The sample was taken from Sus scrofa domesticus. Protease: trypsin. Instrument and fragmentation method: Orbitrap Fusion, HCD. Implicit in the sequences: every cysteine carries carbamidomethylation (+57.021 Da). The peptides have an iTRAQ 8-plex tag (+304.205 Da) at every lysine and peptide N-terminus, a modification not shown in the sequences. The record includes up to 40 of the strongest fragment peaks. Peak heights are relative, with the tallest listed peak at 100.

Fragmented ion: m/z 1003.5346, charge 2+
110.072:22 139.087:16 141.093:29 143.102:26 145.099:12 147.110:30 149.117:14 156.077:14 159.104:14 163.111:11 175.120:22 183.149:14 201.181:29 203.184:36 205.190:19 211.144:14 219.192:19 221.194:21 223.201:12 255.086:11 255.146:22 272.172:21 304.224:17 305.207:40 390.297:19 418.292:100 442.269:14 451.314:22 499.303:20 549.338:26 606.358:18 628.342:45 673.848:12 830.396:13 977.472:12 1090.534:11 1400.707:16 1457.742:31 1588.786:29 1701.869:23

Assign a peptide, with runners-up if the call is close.
LMGPVNLFSDENIPR (confidence 0.99)

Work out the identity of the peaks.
{"b1": 418.292, "y5": 628.342, "y13": 1457.742, "y14": 1588.786, "b2": 549.338, "y1": 175.120, "y2-17": 255.146, "y2": 272.172, "y4": 499.303, "a1": 390.297, "b3": 606.358, "y12": 1400.707, "int(IP-28)": 183.149, "int(IP)": 211.144, "y7": 830.396, "y8": 977.472, "y9": 1090.534}

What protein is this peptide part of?
Myb-binding protein 1A (A0A8D0RJE3), residues 236 to 250; number of other genes with the same peptide: 34.